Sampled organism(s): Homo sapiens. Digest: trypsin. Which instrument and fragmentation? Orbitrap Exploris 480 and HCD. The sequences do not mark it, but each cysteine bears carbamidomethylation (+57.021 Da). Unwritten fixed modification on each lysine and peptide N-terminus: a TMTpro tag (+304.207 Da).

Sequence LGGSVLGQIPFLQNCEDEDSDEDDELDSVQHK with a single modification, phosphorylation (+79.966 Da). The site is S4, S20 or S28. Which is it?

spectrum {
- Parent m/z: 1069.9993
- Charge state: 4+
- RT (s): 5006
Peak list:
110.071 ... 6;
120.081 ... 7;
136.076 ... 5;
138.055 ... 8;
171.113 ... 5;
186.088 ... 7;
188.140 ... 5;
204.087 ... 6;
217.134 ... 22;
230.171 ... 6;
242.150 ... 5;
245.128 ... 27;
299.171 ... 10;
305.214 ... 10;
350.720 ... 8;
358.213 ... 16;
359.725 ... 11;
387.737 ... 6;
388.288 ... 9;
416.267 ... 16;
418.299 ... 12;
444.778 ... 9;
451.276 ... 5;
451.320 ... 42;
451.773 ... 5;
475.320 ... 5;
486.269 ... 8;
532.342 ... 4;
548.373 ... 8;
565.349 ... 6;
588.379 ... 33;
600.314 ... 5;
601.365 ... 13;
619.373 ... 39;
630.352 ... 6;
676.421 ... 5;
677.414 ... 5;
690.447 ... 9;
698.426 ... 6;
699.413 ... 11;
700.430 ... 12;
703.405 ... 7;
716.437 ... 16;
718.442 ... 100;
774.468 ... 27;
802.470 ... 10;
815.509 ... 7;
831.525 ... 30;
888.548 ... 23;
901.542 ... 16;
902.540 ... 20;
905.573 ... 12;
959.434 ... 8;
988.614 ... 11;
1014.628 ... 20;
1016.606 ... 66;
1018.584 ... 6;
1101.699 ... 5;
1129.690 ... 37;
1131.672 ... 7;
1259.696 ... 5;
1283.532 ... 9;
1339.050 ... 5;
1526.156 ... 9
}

Checked against y8^2+ at 630.352, y5 at 902.540 and y8 at 1259.696: S20 fits, no fit for S28. What is seen for b4 at 619.373, b5 at 718.442 and b8 at 1016.606 fits S20 and does not fit S4. The site of modification is S20; the peptide is LGGSVLGQIPFLQNCEDEDS(+79.97)DEDDELDSVQHK.

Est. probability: 0.99
What each peak is: 110.071 Imm-H, 120.081 Imm-F, 171.113 internal LG, 186.088 internal GQ, 217.134 internal PF-28, 242.150 internal QI, 245.128 internal PF, 299.171 internal LGQ, 305.214 tag ion, 358.213 internal IPF, 418.299 b1, 451.320 y1, 451.773 y5^2+, 475.320 b2, 486.269 internal QIPF, 532.342 b3, 588.379 y2, 600.314 internal PFLQN, 601.365 b4-18, 619.373 b4, 630.352 y8^2+, 690.447 a5, 698.426 y3-18, 699.413 y3-17, 700.430 b5-18, 716.437 y3, 718.442 b5, 815.509 y4, 831.525 b6, 888.548 b7, 902.540 y5, 959.434 y14-98^2+, 988.614 a8, 1016.606 b8, 1101.699 a9, 1129.690 b9, 1259.696 y8